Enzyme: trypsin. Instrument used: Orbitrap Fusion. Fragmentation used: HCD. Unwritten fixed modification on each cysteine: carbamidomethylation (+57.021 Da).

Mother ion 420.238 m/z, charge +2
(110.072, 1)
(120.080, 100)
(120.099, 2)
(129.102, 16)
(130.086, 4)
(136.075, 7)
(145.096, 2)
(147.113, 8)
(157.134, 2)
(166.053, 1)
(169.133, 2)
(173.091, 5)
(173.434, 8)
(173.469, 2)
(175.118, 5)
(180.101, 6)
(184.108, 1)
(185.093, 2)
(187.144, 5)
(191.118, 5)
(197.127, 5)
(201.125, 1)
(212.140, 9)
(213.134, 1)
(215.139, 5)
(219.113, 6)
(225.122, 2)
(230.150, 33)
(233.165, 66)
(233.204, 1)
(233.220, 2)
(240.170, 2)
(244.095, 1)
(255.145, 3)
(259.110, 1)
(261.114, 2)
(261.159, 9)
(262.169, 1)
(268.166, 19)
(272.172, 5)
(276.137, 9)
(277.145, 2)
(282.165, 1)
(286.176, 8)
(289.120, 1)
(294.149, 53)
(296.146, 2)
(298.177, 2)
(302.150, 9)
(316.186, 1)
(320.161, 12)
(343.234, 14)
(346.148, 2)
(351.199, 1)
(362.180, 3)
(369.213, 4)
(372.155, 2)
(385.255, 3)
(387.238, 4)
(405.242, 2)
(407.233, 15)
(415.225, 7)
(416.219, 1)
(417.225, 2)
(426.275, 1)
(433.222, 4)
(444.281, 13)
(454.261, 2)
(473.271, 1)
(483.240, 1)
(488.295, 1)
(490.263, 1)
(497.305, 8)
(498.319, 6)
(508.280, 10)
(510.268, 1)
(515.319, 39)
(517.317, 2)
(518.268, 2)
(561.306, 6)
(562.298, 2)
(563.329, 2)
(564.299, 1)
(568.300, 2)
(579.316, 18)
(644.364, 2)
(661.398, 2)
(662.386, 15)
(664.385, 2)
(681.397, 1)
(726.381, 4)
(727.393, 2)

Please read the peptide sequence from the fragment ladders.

The precursor appears at m/z 420.238 with charge 2+; its neutral mass is 838.461 Da.

y ions: C-terminus first, starting mass water plus a proton (19.018):
y1 147.113: +128.095 = K
y2 294.149: +147.036 = M(+15.99)
y3 407.233: +113.084 = L/I
y4 508.280: +101.047 = T
y5 579.316: +71.036 = A
y6 726.381: +147.065 = F
Intact peptide (MH+) less the final y ion: 113.09 = L/I

LFATIM(ox)K matches; calculated mass 838.462 Da. The masses do not tell L from I, so that choice is not read from the ladders.

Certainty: 0.99
Peak identities:
147.113,y1+
294.149,y2+
407.233,y3+
508.280,y4+
579.316,y5+
726.381,y6+
261.159,b2+
129.102,y1-H2O+
130.086,y1-NH3+
230.150,y2-CH4SO+
276.137,y2-H2O+
343.234,y3-CH4SO+
444.281,y4-CH4SO+
490.263,y4-H2O+
515.319,y5-CH4SO+
561.306,y5-H2O+
562.298,y5-NH3+
662.386,y6-CH4SO+
233.165,a2+
145.096,internal AT-CO
173.091,internal AT
187.144,internal TI-CO
191.118,internal FA-CO
197.127,internal TI-H2O
215.139,internal TI
219.113,internal FA
268.166,internal ATI-H2O
286.176,internal ATI
302.150,internal FAT-H2O
320.161,internal FAT
120.080,imm F